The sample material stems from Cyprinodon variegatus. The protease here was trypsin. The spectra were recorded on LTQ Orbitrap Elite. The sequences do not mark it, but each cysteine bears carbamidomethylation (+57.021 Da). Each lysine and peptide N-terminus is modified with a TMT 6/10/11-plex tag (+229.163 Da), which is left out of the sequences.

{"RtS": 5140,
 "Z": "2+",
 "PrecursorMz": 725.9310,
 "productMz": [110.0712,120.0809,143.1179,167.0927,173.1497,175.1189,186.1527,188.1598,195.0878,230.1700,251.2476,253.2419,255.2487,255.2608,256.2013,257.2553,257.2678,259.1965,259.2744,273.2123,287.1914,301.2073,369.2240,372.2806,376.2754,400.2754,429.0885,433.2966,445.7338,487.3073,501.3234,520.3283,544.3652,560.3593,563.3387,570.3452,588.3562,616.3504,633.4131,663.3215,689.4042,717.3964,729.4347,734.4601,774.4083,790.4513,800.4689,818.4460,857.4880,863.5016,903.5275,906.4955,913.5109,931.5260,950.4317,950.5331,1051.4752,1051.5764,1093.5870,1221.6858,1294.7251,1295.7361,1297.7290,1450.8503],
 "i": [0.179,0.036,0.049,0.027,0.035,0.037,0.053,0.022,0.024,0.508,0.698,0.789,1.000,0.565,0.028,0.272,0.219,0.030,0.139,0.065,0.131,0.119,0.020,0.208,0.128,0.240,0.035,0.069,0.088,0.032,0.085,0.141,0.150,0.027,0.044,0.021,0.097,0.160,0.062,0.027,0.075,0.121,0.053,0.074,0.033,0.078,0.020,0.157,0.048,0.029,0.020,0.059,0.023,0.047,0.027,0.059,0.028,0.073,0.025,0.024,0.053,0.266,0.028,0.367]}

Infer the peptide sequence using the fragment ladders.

At charge 2+, a precursor m/z of 725.9310 gives a neutral mass of 1449.847 Da.

Here is the y series, read from the C-terminus and starting from water plus a proton (19.018):
y1 376.2754: +357.2576 = K(+229.16)
y2 433.2966: +57.0212 = G
y3 520.3283: +87.0317 = S
y4 633.4131: +113.0848 = L/I
y5 734.4601: +101.0470 = T
y6 863.5016: +129.0415 = E
y7 950.5331: +87.0315 = S
y8 1051.5764: +101.0433 = T
Whole peptide (MH+) minus the last y ion: 399.28 = maybe A + V, or G + L/I, after taking off the terminal +229.16; order not shown

b-ion series, N-terminus onward, starting at 1.007 (a proton):
b1 287.1914: +286.1841 = G with the terminal +229.16
b2 400.2754: +113.0840 = L/I
b3 501.3234: +101.0480 = T
b4 588.3562: +87.0328 = S
b5 717.3964: +129.0402 = E
b6 818.4460: +101.0496 = T
b7 931.5260: +113.0800 = L/I
Mass difference, last b ion to MH+ minus H2O: 501.32 = unidentified residues

The matching peptide is GITSETISGK; 1449.844 Da is its calculated mass. The mass differences alone cannot distinguish L from I.

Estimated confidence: 0.99
Peaks accounted for: 230.1700 whole tag, 259.1965 a1, 287.1914 b1, 372.2806 a2, 376.2754 y1, 400.2754 b2, 433.2966 y2, 501.3234 b3, 520.3283 y3, 560.3593 a4, 570.3452 b4-H2O, 588.3562 b4, 633.4131 y4, 689.4042 a5, 717.3964 b5, 734.4601 y5, 790.4513 a6, 818.4460 b6, 863.5016 y6, 903.5275 a7, 913.5109 b7-H2O, 931.5260 b7, 950.5331 y7, 1051.5764 y8, 1450.8503 precursor